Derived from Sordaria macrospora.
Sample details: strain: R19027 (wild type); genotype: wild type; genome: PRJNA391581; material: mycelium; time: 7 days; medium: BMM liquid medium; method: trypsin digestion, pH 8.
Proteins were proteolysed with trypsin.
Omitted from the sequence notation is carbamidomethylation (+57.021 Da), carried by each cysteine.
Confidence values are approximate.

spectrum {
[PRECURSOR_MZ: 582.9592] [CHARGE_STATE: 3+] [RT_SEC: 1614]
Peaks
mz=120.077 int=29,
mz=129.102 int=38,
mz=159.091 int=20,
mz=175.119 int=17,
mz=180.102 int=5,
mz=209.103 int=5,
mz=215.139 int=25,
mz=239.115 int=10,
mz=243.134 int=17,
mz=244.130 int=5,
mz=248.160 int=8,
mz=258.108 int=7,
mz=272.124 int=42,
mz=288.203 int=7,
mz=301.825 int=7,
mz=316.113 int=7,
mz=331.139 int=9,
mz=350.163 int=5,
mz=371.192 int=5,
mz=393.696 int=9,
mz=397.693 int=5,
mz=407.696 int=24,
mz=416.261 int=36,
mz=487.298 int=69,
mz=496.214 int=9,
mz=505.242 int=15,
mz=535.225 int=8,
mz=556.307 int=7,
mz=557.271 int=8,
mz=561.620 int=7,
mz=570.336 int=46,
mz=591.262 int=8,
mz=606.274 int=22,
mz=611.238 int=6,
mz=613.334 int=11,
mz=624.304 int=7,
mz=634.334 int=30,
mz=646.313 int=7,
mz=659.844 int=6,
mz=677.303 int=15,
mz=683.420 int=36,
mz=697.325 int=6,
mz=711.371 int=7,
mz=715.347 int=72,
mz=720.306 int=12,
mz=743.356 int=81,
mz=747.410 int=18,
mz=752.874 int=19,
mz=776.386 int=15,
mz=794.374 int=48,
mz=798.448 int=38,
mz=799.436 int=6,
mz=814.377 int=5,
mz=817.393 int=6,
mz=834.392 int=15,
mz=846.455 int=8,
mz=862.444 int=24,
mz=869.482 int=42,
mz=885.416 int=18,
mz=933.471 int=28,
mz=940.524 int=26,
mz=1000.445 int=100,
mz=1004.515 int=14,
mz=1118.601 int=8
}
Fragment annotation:
ion	m/z
y1	175.12
internal AAD	258.11
y2	288.20
internal AADL	371.19
b8²⁺	407.70
y4	416.26
y5	487.30
b5	505.24
b11²⁺	557.27
y6-CH4SO	570.34
y6	634.33
y7-CH4SO	683.42
a7	715.35
b7	743.36
y7	747.41
y8-CH4SO	798.45
b8	814.38
y8	862.44
y9-CH4SO	869.48
b9	885.42
y9	933.47
y10-CH4SO	940.52
b10	1000.45
y10	1004.52
Possible peptides:
1. GGFKDTHAADLM(+15.99)AGALR (0.99)
Mods: oxidation on M12; Molecular formula: C74H119N23O24S; Mass error: +2.2 ppm; Backbone bonds with an ion: 10 of 16; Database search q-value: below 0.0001; Organism: Sordaria macrospora